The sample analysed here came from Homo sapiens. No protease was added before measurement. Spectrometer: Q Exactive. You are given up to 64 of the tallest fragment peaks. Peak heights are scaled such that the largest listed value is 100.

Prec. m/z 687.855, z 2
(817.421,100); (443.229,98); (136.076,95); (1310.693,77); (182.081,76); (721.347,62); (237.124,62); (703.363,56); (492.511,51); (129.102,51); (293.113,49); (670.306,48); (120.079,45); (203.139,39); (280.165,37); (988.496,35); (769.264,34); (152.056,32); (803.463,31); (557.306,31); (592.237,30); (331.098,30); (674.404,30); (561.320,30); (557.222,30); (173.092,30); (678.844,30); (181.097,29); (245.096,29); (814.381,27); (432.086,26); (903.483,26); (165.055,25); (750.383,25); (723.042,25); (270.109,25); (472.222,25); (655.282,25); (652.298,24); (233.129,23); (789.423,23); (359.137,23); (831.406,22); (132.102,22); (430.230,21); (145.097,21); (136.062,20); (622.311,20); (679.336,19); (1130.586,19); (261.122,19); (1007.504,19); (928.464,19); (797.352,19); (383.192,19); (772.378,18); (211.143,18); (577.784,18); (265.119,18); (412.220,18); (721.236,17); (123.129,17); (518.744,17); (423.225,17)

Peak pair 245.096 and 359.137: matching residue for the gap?
For a gap of 114.041, the match is asparagine (N), with residue mass 114.043.

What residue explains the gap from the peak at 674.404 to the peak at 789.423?
The match is aspartate (D): gap 115.019, residue mass 115.027.

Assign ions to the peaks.
  443.23 y_8-H2O(2+)
  203.14 y_2
  674.40 y_6
  561.32 y_5
  678.84 parent-H2O(2+)
  181.10 b_2-CH4SO
  245.10 b_2
  814.38 b_7
  903.48 y_8
  750.38 b_7-CH4SO
  472.22 b_4
  789.42 y_7
  359.14 b_3
  132.10 y_1
  430.23 internal KETA
  622.31 b_11(2+)
  679.34 parent-NH3(2+)
  1130.59 y_10
  797.35 b_7-NH3
  577.78 b_10-H2O(2+)

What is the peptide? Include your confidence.
1. M[Oxidation]PNLNDLKETAL (0.99)

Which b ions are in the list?
b2, b3, b4, b7 and b11.